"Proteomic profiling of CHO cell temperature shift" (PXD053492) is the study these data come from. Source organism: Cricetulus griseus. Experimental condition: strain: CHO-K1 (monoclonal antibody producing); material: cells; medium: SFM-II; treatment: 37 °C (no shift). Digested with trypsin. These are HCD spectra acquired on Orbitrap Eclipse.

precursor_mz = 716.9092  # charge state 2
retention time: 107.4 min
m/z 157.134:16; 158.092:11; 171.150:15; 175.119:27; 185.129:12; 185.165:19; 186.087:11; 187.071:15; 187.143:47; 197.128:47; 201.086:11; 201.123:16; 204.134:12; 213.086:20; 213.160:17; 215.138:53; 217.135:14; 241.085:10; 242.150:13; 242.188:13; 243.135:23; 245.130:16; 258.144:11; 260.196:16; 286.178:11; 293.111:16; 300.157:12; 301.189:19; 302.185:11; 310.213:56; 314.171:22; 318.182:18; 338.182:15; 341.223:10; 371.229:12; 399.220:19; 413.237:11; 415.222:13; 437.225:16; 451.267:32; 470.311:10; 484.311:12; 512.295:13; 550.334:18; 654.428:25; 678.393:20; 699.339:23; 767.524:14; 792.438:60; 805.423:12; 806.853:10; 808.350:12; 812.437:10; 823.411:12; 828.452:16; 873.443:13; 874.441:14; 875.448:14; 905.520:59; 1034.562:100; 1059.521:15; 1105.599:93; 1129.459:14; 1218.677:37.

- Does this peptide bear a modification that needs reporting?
  No, none to report.

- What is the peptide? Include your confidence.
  {"LTLAELNQVLYR": "firm"}

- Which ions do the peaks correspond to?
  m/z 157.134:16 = LA-CO internal; 158.092:11 = y(1)-NH3; 171.150:15 = none; 175.119:27 = y(1); 185.129:12 = LA internal; 185.165:19 = VL-CO internal; 186.087:11 = none; 187.071:15 = none; 187.143:47 = a(2); 197.128:47 = b(2)-H2O; 201.086:11 = AE internal; 201.123:16 = none; 204.134:12 = none; 213.086:20 = none; 213.160:17 = VL internal; 215.138:53 = b(2); 217.135:14 = none; 241.085:10 = none; 242.150:13 = none; 242.188:13 = none; 243.135:23 = EL internal; 245.130:16 = none; 258.144:11 = none; 260.196:16 = none; 286.178:11 = TLA internal; 293.111:16 = none; 300.157:12 = none; 301.189:19 = none; 302.185:11 = none; 310.213:56 = b(3)-H2O; 314.171:22 = LAE internal; 318.182:18 = none; 338.182:15 = y(2); 341.223:10 = none; 371.229:12 = none; 399.220:19 = none; 413.237:11 = none; 415.222:13 = none; 437.225:16 = none; 451.267:32 = y(3); 470.311:10 = none; 484.311:12 = none; 512.295:13 = none; 550.334:18 = y(4); 654.428:25 = none; 678.393:20 = y(5); 699.339:23 = none; 767.524:14 = none; 792.438:60 = y(6); 805.423:12 = none; 806.853:10 = none; 808.350:12 = none; 812.437:10 = none; 823.411:12 = none; 828.452:16 = none; 873.443:13 = none; 874.441:14 = none; 875.448:14 = none; 905.520:59 = y(7); 1034.562:100 = y(8); 1059.521:15 = none; 1105.599:93 = y(9); 1129.459:14 = none; 1218.677:37 = y(10).

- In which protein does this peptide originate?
  Glycogen debranching enzyme (Agl, A0A9J7F591), residues 899 to 910.

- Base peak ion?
  m/z 1034.562 is assigned as y(8), that is, the last 8 residues (ELNQVLYR), charge 1+.

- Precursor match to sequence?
  Calculated m/z 716.9116 implies an error of -3.3 ppm.